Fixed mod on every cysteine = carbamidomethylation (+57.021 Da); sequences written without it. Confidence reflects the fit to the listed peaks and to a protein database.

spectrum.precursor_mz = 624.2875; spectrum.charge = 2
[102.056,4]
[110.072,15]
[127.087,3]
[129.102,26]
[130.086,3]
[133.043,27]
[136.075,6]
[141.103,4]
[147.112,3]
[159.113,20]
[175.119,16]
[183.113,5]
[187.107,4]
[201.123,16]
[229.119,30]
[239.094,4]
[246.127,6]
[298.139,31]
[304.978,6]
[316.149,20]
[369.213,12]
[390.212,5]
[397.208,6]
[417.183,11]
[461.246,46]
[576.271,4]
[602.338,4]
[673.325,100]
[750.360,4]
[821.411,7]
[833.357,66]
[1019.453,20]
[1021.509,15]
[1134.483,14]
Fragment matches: y1 +R (175.119); y3 +SQ (390.212); y4 +A (461.246); y5 +D (576.271); y6 +P (673.325); y7 +C (833.357); y7(2+) (417.183); y9 +SV (1019.453); y10 +D (1134.483); b2 +ID (229.119); b3 +S (316.149); b3-H2O (298.139); b4-H2O (397.208); a2 (201.123); int SV-CO (159.113); int SV (187.107); C(cam) immonium (133.043)
Candidates:
1. IDSVCPDASQR, probability 99%
Modified residues: only the fixed ones
Calculated monoisotopic mass: 1246.5612 Da
Error: -0.6 ppm
Share of listed intensity explained: 77%
Bond coverage: 9 of 10
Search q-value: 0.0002
Organism: Dreissena polymorpha
Measured neutral mass: 1246.560 Da
Order taken from the database: S9-Q10

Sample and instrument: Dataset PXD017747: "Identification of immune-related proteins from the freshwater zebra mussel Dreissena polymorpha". Sample from Dreissena polymorpha. The peptides result from digestion with trypsin. These spectra were measured on Q Exactive HF.